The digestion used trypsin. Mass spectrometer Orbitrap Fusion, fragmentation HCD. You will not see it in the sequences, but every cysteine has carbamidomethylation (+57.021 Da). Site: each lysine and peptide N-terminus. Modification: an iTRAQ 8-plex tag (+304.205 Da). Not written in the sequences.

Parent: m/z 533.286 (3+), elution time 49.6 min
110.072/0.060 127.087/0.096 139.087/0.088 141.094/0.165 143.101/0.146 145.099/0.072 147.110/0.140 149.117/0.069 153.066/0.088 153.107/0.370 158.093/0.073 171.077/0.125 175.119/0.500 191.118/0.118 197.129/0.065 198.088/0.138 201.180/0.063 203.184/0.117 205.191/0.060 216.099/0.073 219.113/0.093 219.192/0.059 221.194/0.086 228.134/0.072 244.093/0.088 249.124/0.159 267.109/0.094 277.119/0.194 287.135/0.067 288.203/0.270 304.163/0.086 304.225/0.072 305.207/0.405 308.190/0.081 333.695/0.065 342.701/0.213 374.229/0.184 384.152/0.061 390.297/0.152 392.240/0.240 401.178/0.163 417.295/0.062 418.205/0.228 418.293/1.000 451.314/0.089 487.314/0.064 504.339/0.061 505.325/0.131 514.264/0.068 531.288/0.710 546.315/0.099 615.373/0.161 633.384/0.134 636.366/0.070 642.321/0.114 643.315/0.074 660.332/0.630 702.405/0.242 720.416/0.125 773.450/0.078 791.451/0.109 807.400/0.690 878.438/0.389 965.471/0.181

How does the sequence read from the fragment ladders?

A precursor at m/z 533.286 with charge 3+ means a neutral mass of 1596.836 Da.

y ions: C-terminus first, starting mass water plus a proton (19.018):
y1 175.119: +156.101 = R
y2 304.163: +129.044 = E
y3 418.205: +114.042 = N
y4 531.288: +113.083 = L/I
y5 660.332: +129.044 = E
y6 807.400: +147.068 = F
y7 878.438: +71.038 = A
y8 965.471: +87.033 = S
Mass difference, last y ion to MH+: 632.37 = an open gap

b ladder (N-terminus first), start = proton (1.007):
b1 418.293: +417.286 = L/I with the terminal +304.21
b3 633.384: +215.091 = tentatively N + T, or Q + S, order unknown
b4 720.416: +87.032 = S
b5 791.451: +71.035 = A

Reading, N- to C-terminus: L[gap 215.091]SAFELNER (unresolved stretches are given as masses). L stands for leucine or isoleucine, which have the same mass.

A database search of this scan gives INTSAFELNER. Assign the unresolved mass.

215.091 Da is NT, whose residues add up to 215.091.
Calculated mass 1596.841 Da; observed 1596.836 Da.

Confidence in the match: high, 99%
Peak labels: b1+ = 418.293, y4+ = 531.288, y6+ = 807.400, y5+ = 660.332, y1+ = 175.119, y7+ = 878.438, b4-H2O+ = 702.405, y3+ = 418.205, internal-FE = 277.119, y8+ = 965.471, y3-NH3+ = 401.178, b3-H2O+ = 615.373, internal-FE-CO = 249.124, a1+ = 390.297, internal-NT-H2O = 198.088, b3+ = 633.384, b4+ = 720.416, internal-AF-CO = 191.118, y5-H2O+ = 642.321, b5+ = 791.451, internal-AF = 219.113, internal-NE = 244.093, y2+ = 304.163, b5-H2O+ = 773.450, internal-NT = 216.099, y1-NH3+ = 158.093, internal-LN = 228.134, y4-NH3+ = 514.264, y2-NH3+ = 287.135, a2+ = 504.339